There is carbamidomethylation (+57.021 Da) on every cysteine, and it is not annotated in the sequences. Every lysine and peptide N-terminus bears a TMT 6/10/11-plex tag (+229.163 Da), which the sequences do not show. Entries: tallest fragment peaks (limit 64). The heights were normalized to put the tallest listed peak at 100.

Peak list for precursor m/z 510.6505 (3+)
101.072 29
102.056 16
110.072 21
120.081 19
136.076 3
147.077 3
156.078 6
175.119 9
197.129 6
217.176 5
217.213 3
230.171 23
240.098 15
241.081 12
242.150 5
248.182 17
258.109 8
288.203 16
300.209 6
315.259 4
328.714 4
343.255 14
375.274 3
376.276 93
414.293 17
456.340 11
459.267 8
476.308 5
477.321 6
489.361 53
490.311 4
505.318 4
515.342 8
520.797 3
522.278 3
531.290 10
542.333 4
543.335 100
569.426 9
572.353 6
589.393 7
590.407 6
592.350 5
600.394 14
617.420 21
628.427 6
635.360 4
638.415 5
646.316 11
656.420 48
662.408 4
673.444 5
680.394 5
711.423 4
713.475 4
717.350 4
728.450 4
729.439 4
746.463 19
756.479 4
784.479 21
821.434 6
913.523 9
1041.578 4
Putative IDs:
1. LAELQEQLK - 99%
Formula: C63[13C]8H122N14[15N]2O20
Monoisotopic mass: 1528.9230 Da
Explained intensity: 67%
Backbone bonds with an ion: 8 of 8
Precursor neutral mass: 1528.930 Da
Residues whose order the peaks leave open: none
Fragment annotation:
101.072 29 immonium Q
102.056 16 immonium E
110.072 21 ?
120.081 19 ?
136.076 3 ?
147.077 3 ?
156.078 6 ?
175.119 9 ?
197.129 6 ?
217.176 5 ?
217.213 3 ?
230.171 23 whole tag
240.098 15 internal QE-H2O
241.081 12 ?
242.150 5 internal LQ
248.182 17 ?
258.109 8 internal QE
288.203 16 ?
300.209 6 ?
315.259 4 a_1
328.714 4 ?
343.255 14 b_1
375.274 3 ?
376.276 93 y_1
414.293 17 b_2
456.340 11 ?
459.267 8 ?
476.308 5 ?
477.321 6 ?
489.361 53 y_2
490.311 4 ?
505.318 4 ?
515.342 8 a_3
520.797 3 ?
522.278 3 ?
531.290 10 ?
542.333 4 ?
543.335 100 b_3
569.426 9 ?
572.353 6 ?
589.393 7 ?
590.407 6 ?
592.350 5 ?
600.394 14 y_3-NH3
617.420 21 y_3
628.427 6 a_4
635.360 4 ?
638.415 5 b_4-H2O
646.316 11 ?
656.420 48 b_4
662.408 4 ?
673.444 5 ?
680.394 5 ?
711.423 4 ?
713.475 4 ?
717.350 4 ?
728.450 4 y_4-H2O
729.439 4 y_4-NH3
746.463 19 y_4
756.479 4 a_5
784.479 21 b_5
821.434 6 ?
913.523 9 b_6
1041.578 4 b_7
Another precursor seems to contribute: LLLSGTADGADLR/3 at m/z 510.96, with y_1 175.119, y_2 288.203, b_2 456.340, y_5 531.290, b_3 569.426, y_6 646.316, b_5 713.475, y_7 717.350

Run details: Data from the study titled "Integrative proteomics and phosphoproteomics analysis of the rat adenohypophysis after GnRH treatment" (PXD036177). Taxon: Rattus norvegicus. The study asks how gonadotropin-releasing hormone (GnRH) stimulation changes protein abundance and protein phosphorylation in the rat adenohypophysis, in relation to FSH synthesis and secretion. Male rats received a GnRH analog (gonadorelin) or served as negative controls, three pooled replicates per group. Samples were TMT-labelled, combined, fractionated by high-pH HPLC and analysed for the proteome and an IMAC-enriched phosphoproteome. Proteins were subjected to digestion with trypsin. Which instrument and fragmentation? Q Exactive HF and HCD.